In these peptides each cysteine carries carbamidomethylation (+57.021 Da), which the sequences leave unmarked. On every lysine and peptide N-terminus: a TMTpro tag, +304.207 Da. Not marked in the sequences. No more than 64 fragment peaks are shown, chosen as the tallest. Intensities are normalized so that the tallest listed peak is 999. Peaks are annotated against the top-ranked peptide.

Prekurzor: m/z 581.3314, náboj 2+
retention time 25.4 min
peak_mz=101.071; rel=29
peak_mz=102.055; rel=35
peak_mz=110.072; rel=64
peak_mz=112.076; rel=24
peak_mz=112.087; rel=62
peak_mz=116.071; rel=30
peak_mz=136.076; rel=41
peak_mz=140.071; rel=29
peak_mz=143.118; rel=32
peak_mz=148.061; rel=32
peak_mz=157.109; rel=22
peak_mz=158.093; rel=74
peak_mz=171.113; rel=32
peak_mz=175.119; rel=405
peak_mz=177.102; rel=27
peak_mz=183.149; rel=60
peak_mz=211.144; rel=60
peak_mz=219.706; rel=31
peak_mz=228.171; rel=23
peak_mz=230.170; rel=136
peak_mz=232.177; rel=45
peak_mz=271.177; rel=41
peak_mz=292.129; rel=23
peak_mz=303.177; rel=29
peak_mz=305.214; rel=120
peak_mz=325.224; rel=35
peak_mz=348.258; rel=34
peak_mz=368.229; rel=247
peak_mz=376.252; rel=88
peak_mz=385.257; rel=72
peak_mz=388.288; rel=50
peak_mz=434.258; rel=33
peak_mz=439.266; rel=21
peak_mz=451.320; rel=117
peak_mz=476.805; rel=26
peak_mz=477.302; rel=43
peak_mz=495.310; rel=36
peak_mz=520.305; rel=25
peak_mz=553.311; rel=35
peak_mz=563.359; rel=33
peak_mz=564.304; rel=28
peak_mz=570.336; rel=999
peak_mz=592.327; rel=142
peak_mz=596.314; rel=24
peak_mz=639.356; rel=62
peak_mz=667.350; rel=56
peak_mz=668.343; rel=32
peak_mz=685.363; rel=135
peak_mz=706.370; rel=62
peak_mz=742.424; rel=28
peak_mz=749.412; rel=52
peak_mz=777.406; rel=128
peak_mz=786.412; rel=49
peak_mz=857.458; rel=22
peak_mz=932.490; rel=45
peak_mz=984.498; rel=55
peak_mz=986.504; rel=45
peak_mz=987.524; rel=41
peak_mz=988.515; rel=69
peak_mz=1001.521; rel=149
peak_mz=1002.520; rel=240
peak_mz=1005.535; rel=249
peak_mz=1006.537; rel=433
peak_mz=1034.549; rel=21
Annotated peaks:
  112.087 immonium R-NH3
  157.109 y(1)-H2O
  158.093 y(1)-NH3
  175.119 y(1)
  183.149 int PL-CO
  211.144 int PL
  271.177 y(2)-NH3
  305.214 intact tag
  348.258 a(1)
  368.229 y(3)-NH3
  376.252 b(1)
  385.257 y(3)
  439.266 y(4)-NH3
  477.302 b(2)
  553.311 y(6)-NH3
  570.336 y(6)
  592.327 b(3)
  668.343 y(7)-NH3
  685.363 y(7)
  706.370 b(5)
  749.412 a(6)
  777.406 b(6)
  786.412 y(8)
Call: ATN[+0.9840]GGAPLR
Estimated probability: 99%
Mods: deamidation on N3 | Calculated mass: 1160.6474 Da | Precursor error: +0.7 ppm | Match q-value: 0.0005 | Precursor neutral mass: 1160.648 Da

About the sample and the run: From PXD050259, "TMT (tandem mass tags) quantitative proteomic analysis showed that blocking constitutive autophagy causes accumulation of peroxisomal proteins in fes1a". Sample: Arabidopsis thaliana. Conditions of this sample: material: seedlings; medium: MS solid medium. Cleaved with trypsin. Note that the data were acquired on Q Exactive HF with HCD fragmentation.